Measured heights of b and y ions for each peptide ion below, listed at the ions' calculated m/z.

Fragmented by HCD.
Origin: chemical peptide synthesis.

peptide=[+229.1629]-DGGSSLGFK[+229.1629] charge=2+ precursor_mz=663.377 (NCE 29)
345.197 : 83.98 <b1>, 376.276 : 75.00 <y1>, 402.219 : 18.99 <b2>, 459.240 : 22.00 <b3>, 523.344 : 24.00 <y2>, 546.272 : 28.00 <b4>, 580.366 : 72.02 <y3>, 633.304 : 30.00 <b5>, 693.450 : 35.01 <y4>, 746.388 : 72.02 <b6>,
780.482 : 34.01 <y5>, 803.410 : 35.01 <b7>, 867.514 : 15.00 <y6>, 924.535 : 15.00 <y7>, 950.478 : 42.99 <b8>, 981.557 : 100.00 <y8>

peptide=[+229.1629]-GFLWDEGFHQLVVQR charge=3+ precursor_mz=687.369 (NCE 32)
175.119 : 28.00 <y1>, 287.192 : 3.00 <b1>, 303.178 : 12.00 <y2>, 402.246 : 26.00 <y3>, 434.260 : 11.00 <b2>, 440.262 : 72.02 <y7^2>, 501.314 : 37.01 <y4>, 513.796 : 9.00 <y8^2>, 542.307 : 25.00 <y9^2>, 547.344 : 33.01 <b3>,
606.828 : 45.00 <y10^2>, 614.398 : 75.98 <y5>, 659.825 : 37.99 <b9^2>, 664.341 : 5.00 <y11^2>, 723.854 : 54.98 <b10^2>, 733.423 : 18.01 <b4>, 742.457 : 100.00 <y6>, 757.381 : 4.00 <y12^2>, 780.396 : 32.01 <b11^2>, 813.923 : 2.00 <y13^2>,
829.930 : 18.01 <b12^2>, 848.450 : 85.01 <b5>, 879.516 : 43.99 <y7>, 887.457 : 2.00 <y14^2>, 943.494 : 4.00 <b14^2>, 977.493 : 23.00 <b6>, 1026.584 : 6.00 <y8>, 1034.514 : 47.00 <b7>, 1083.606 : 10.00 <y9>, 1181.583 : 54.98 <b8>,
1212.648 : 5.00 <y10>, 1318.642 : 3.00 <b9>, 1327.675 : 6.00 <y11>, 1513.755 : 2.00 <y12>

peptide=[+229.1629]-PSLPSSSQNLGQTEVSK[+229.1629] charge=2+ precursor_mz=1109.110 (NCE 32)
376.276 : 23.00 <y1>, 414.255 : 39.99 <b2>, 463.308 : 37.01 <y2>, 527.339 : 100.00 <b3>, 562.376 : 23.00 <y3>, 624.392 : 5.00 <b4>, 691.419 : 10.00 <y4>, 711.424 : 7.00 <b5>, 792.466 : 17.00 <y5>, 798.456 : 10.00 <b6>,
845.944 : 8.00 <y14^2>, 885.488 : 6.00 <b7>, 920.525 : 7.00 <y6>, 977.547 : 27.00 <y7>, 1013.547 : 6.00 <b8>, 1090.631 : 9.00 <y8>, 1127.589 : 11.00 <b9>, 1204.673 : 9.00 <y9>, 1240.673 : 12.00 <b10>, 1297.695 : 4.00 <b11>,
1419.764 : 5.00 <y11>, 1425.754 : 5.00 <b12>, 1690.881 : 17.00 <y14>, 1754.912 : 2.00 <b15>

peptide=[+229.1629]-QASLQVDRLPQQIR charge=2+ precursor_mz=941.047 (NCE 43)
175.119 : 75.00 <y1>, 288.203 : 13.00 <y2>, 358.229 : 100.00 <b1>, 416.262 : 6.00 <y3>, 429.266 : 37.01 <b2>, 455.783 : 15.00 <y7^2>, 516.298 : 48.00 <b3>, 564.322 : 17.00 <b8^2>, 629.382 : 24.00 <b4>, 641.373 : 42.99 <y5>,
754.457 : 38.99 <y6>, 757.441 : 45.00 <b5>, 856.509 : 13.00 <b6>, 910.558 : 17.00 <y7>, 971.536 : 21.00 <b7>

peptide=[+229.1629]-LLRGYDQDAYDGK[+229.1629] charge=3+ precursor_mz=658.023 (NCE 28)
306.723 : 6.00 <b3^2>, 335.234 : 2.00 <b4^2>, 343.254 : 10.00 <b1>, 376.276 : 14.00 <y1>, 416.766 : 2.00 <b5^2>, 433.297 : 81.01 <y2>, 456.338 : 7.00 <b2>, 474.279 : 100.00 <b6^2>, 538.309 : 6.00 <b7^2>, 548.324 : 42.99 <y3>,
595.822 : 73.00 <b8^2>, 612.439 : 2.00 <b3>, 631.341 : 15.00 <b9^2>, 711.387 : 23.00 <y4>, 712.872 : 7.00 <b10^2>, 770.386 : 27.00 <b11^2>, 782.425 : 35.01 <y5>, 832.524 : 2.00 <b5>, 897.452 : 9.00 <y6>, 947.551 : 12.00 <b6>,
1025.510 : 16.00 <y7>, 1075.610 : 2.00 <b7>, 1140.537 : 2.00 <y8>, 1190.637 : 12.00 <b8>, 1261.674 : 4.00 <b9>, 1360.622 : 1.00 <y10>, 1424.737 : 2.00 <b10>, 1539.764 : 3.00 <b11>, 1596.786 : 1.00 <b12>

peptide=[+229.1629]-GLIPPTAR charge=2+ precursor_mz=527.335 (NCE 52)
175.119 : 52.98 <y1>, 246.156 : 13.00 <y2>, 287.192 : 54.98 <b1>, 347.204 : 2.00 <y3>, 400.276 : 100.00 <b2>, 444.257 : 7.00 <y4>, 513.360 : 64.99 <b3>, 541.309 : 24.00 <y5>, 654.393 : 2.00 <y6>

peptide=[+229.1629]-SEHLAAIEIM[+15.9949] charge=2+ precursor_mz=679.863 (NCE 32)
166.053 : 36.01 <y1>, 279.137 : 24.00 <y2>, 384.216 : 50.00 <b5^2>, 408.180 : 2.00 <y3>, 419.735 : 100.00 <b6^2>, 446.245 : 5.00 <b2>, 476.277 : 15.00 <b7^2>, 521.264 : 1.00 <y4>, 540.798 : 39.99 <b8^2>, 583.304 : 24.00 <b3>,
597.340 : 3.00 <b9^2>, 696.388 : 18.99 <b4>, 767.425 : 28.00 <b5>, 838.462 : 37.99 <b6>, 951.546 : 20.00 <b7>, 1080.589 : 25.00 <b8>, 1193.673 : 2.00 <b9>

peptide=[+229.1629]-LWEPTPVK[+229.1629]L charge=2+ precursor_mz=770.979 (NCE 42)
343.254 : 100.00 <b1>, 489.360 : 35.01 <y2>, 529.334 : 40.99 <b2>, 588.428 : 5.00 <y3>, 658.376 : 47.00 <b3>, 685.481 : 62.99 <y4>, 705.431 : 2.00 <b8^2>, 755.429 : 5.00 <b4>, 786.529 : 6.00 <y5>, 856.477 : 9.00 <b5>,
883.581 : 28.00 <y6>, 1012.624 : 3.00 <y7>, 1052.598 : 2.00 <b7>, 1198.703 : 4.00 <y8>

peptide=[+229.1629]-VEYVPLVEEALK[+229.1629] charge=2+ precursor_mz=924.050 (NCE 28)
329.239 : 28.00 <b1>, 376.276 : 35.01 <y1>, 458.281 : 32.01 <b2>, 459.279 : 5.00 <y6^2>, 489.360 : 14.00 <y2>, 560.397 : 16.00 <y3>, 564.347 : 3.00 <y8^2>, 613.882 : 1.00 <y9^2>, 621.345 : 45.00 <b3>, 689.440 : 10.00 <y4>,
720.413 : 100.00 <b4>, 817.466 : 4.00 <b5>, 818.482 : 14.00 <y5>, 917.551 : 7.00 <y6>, 930.550 : 7.00 <b6>, 1029.618 : 6.00 <b7>, 1030.635 : 6.00 <y7>, 1127.687 : 58.01 <y8>, 1158.661 : 2.00 <b8>, 1226.756 : 6.00 <y9>,
1287.703 : 3.00 <b9>, 1358.740 : 3.00 <b10>, 1389.819 : 5.00 <y10>, 1471.825 : 3.00 <b11>